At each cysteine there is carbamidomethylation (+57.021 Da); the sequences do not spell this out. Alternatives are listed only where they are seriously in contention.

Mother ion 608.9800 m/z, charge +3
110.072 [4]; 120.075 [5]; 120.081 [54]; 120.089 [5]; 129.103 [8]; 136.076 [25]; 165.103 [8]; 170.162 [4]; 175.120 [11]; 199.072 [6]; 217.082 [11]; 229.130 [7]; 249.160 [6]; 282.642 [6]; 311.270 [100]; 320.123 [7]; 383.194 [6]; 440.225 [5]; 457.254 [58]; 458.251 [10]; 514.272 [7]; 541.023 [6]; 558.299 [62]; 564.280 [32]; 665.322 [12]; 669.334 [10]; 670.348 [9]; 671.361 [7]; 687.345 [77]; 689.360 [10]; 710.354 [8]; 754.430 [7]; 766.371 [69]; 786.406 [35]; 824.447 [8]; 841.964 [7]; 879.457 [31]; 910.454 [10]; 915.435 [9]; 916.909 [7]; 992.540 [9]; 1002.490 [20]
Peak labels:
687.345 → y6
558.299 → y5
457.254 → y4
120.081 → immonium F
786.406 → y7
136.076 → immonium Y
1002.490 → y9
217.082 → int. SE
175.120 → y1
669.334 → y6-H2O
710.354 → b6
229.130 → y4++
199.072 → int. SE-H2O
440.225 → y4-NH3
Ranking:
- FQGTLYLSEVETPNAR (prob. 99%)
Mods: none | Calculated mass: 1823.9054 Da | Bonds covered: 7 of 15 | From protein: Decapping and exoribonuclease protein (DXO, O77932) | Position in protein: 156-171 | Species: Homo sapiens | Precursor neutral mass: 1823.918 Da | Residues whose order the peaks leave open: F1-Y6, S8-E9, P13-A15

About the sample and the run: Organism of origin: Homo sapiens. The proteins were cleaved with trypsin. Fragmentation technique: HCD.